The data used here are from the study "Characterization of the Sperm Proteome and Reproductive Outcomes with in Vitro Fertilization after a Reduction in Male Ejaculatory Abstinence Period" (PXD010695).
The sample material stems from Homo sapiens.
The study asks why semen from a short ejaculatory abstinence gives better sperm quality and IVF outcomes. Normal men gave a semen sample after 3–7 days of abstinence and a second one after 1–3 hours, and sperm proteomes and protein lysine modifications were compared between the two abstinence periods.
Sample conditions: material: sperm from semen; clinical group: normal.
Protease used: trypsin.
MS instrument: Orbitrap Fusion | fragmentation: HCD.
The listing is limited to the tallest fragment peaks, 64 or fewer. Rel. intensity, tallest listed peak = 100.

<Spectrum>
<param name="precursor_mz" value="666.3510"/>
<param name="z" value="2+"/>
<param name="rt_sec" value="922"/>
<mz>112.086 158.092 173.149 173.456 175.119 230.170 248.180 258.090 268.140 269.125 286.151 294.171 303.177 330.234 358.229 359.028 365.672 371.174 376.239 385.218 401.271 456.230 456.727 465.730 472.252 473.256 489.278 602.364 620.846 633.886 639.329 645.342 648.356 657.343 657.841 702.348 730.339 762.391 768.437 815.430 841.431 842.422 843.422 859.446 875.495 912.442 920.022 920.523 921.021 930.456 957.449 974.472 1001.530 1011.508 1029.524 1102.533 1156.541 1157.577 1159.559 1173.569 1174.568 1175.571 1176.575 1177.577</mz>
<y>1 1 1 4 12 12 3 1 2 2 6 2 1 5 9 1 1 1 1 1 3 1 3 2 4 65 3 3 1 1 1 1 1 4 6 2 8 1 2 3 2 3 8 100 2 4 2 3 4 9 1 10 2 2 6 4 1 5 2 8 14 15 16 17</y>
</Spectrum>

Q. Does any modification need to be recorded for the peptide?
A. Yes, it has a TMT 6/10/11-plex tag on the N-terminus and carbamidomethylation on C4.

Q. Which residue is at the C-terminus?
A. R, arginine.

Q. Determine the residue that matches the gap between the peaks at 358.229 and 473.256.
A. Between the peaks lies a gap of 115.027, matching aspartate (D), for which the residue mass is 115.027.

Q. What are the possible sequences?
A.
  [TMT6plex]-QDPC[Carbamidomethyl]ISVQR 0.99

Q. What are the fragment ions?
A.
y7+ 859.45
b2+ 473.26
intact tag 230.17
y1+ 175.12
y8+ 974.47
b6+ 930.46
b1+ 358.23
b5+ 843.42
b4+ 730.34
parent-NH3++ 657.84
y2-NH3+ 286.15
b7+ 1029.52
b8+ 1157.58
a1+ 330.23
parent-H2O++ 657.34
b6-H2O+ 912.44
y4-NH3+ 472.25
y7-NH3+ 842.42
y5+ 602.36
a5+ 815.43
y4+ 489.28
b7-H2O+ 1011.51
y7-H2O+ 841.43
a7+ 1001.53
a4+ 702.35
y8-NH3+ 957.45
int. PC[Carbamidomethyl]I 371.17
int. PC[Carbamidomethyl] 258.09
b2-NH3+ 456.23
y3-NH3+ 385.22
imm(R-NH3) 112.09
y1-NH3+ 158.09
y6+ 762.39
y2+ 303.18